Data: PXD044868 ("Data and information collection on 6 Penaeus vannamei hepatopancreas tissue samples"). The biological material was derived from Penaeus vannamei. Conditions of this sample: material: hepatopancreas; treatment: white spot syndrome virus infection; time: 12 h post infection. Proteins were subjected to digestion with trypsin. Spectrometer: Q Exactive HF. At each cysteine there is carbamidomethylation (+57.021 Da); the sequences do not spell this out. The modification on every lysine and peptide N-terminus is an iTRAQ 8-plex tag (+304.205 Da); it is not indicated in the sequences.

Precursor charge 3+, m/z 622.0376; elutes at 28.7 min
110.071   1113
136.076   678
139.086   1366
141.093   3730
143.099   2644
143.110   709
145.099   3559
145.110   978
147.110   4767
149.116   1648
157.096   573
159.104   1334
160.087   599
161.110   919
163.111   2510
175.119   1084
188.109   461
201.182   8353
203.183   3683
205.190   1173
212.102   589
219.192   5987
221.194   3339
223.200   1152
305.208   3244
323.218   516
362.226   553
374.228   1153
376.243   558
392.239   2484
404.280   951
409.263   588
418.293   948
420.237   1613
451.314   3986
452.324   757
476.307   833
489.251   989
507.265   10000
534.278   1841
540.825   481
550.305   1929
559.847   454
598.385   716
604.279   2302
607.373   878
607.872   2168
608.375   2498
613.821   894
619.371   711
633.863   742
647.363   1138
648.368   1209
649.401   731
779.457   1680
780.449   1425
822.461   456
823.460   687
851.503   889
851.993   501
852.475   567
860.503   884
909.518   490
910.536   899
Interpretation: VKDEADFK
P(correct): 0.90
Calculated mass: 1863.0870 Da
Mass error: +2.1 ppm
Share of listed intensity explained: 7%
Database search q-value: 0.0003
Organism: Penaeus vannamei
Neutral mass: 1863.091 Da
Order not shown by the fragments: K2-D3, A5-D6
Explained peaks: 404.280 [b1], 451.314 [y1], 476.307 [b3^2+], 540.825 [b4^2+], 598.385 [y2], 633.863 [b6^2+]